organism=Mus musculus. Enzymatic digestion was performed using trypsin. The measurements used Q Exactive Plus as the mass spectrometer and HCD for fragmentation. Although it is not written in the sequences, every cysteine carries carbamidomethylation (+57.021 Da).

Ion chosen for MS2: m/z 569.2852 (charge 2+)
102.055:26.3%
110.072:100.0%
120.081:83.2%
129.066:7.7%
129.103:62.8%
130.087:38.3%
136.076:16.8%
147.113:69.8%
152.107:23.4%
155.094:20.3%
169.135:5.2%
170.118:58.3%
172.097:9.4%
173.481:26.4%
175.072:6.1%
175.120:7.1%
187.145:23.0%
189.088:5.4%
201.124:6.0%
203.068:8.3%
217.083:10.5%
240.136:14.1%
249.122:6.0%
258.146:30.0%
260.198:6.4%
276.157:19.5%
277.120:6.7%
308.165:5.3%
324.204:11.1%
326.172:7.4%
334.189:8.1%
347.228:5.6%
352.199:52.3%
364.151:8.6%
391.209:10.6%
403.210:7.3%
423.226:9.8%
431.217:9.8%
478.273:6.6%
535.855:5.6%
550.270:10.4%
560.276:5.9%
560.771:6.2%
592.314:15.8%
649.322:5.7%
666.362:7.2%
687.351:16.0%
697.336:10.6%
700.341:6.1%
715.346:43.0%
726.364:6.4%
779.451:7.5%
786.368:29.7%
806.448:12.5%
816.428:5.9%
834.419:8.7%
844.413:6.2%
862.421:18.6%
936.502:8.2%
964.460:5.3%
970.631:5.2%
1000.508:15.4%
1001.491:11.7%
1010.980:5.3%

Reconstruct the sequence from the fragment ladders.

With a charge of 2+, the precursor at m/z 569.2852 amounts to 1136.556 Da as a neutral molecule.

We read the y series from the C-terminus, starting from water plus a proton (19.018):
y1 147.113: +128.095 = K
y2 276.157: +129.044 = E
y3 423.226: +147.069 = F
y? 786.368: +363.142 = a gap, not read here
y? 1000.508: +214.140 = a gap that fits L/I + T (order open)
Delta (MH+ - last y): 137.06 = H

b series, N-terminal end first, starting from the mass of a proton (1.007):
b? 352.199: +351.192 = a gap, not read here
b? 715.346: +363.147 = a gap, not read here
b? 862.421: +147.075 = F
Interval from the last b ion to the full peptide (MH+ less H2O): 257.13 = a gap that fits A + W, or E + K, or R + T (order open)

Sequence with mass gaps: H[gap 214.140][gap 363.147]FEK.

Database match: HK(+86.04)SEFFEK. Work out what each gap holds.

- K(+86.04): calculated 214.132, observed 214.140
- SEF: calculated 363.143, observed 363.147
The peptide's calculated mass is 1136.550 Da.

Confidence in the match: 0.90
Peak labels: imm E (102.06) | imm H (110.07) | imm F (120.08) | y1-H2O (129.10) | y1-NH3 (130.09) | y1 (147.11) | int SE-CO (189.09) | int SE (217.08) | int EF-CO (249.12) | y2-H2O (258.15) | y2 (276.16) | int EF (277.12) | a2 (324.20) | b2-H2O (334.19) | b2 (352.20) | int SEF (364.15) | y3 (423.23) | int K(+86.04)SE (431.22) | b4-H2O (550.27) | prec-H2O^2+ (560.28) | prec-NH3^2+ (560.77) | a5 (687.35) | b5-H2O (697.34) | b5 (715.35) | y6 (786.37) | a6 (834.42) | b6-H2O (844.41) | b6 (862.42) | y7 (1000.51)